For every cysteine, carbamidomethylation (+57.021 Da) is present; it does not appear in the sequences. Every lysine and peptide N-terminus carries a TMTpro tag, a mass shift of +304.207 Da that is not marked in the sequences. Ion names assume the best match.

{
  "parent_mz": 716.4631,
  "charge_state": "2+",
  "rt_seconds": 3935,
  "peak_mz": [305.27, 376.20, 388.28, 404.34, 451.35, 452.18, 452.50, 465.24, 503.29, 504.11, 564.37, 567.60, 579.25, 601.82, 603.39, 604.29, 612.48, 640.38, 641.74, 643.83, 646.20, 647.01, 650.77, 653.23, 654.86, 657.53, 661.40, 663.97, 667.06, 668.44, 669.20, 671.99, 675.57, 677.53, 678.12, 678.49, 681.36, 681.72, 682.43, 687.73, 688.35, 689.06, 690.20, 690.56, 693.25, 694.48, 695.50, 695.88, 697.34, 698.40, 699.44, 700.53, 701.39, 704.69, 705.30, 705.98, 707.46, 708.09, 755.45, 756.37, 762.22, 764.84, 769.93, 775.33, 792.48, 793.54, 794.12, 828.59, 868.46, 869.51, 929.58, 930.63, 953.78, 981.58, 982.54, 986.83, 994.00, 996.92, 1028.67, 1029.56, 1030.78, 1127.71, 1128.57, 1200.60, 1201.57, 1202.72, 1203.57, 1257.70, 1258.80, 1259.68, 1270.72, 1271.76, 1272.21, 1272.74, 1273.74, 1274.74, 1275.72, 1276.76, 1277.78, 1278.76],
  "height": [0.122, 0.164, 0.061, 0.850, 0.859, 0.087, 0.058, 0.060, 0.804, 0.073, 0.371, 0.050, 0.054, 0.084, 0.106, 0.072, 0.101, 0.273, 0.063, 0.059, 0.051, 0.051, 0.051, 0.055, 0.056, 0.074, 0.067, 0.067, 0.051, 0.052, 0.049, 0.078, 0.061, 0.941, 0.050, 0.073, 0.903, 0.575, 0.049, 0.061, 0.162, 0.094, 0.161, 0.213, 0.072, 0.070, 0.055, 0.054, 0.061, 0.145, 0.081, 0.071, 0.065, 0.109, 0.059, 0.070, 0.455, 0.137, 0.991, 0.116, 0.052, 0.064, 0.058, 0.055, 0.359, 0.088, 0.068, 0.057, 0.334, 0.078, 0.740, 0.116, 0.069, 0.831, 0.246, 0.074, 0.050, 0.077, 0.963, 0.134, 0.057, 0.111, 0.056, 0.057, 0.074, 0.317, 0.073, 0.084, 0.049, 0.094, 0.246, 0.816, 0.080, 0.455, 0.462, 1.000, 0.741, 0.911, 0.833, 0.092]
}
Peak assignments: 451.35 is y1 +K; 564.37 is y2 +I; 677.53 is y3 +L; 792.48 is y4 +D; 929.58 is y5 +H; 465.24 is y5++; 1028.67 is y6 +V; 404.34 is b1 +V; 503.29 is b2 +V; 640.38 is b3 +H; 755.45 is b4 +D; 868.46 is b5 +L; 981.58 is b6 +I; 376.20 is a1; 612.48 is a3; 707.46 is prec-H2O++; 452.18 is y1 13C; 504.11 is b2 13C; 756.37 is b4 13C; 793.54 is y4 13C; 869.51 is b5 13C; 930.63 is y5 13C; 982.54 is b6 13C; 1029.56 is y6 13C
Proposed peptide: VVHDLIK
Chance of being right: 99%
Explained intensity: 45% | Bonds covered: 6 of 6 | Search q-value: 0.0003 | Residues the ladder does not order: none

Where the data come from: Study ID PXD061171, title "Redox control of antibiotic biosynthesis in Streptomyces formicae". Derived from Streptomyces formicae. Proteolysis: trypsin. Tandem mass spectra were obtained on Orbitrap Eclipse by means of CID fragmentation. Fragments were measured at unit resolution, so match them within 0.5 m/z.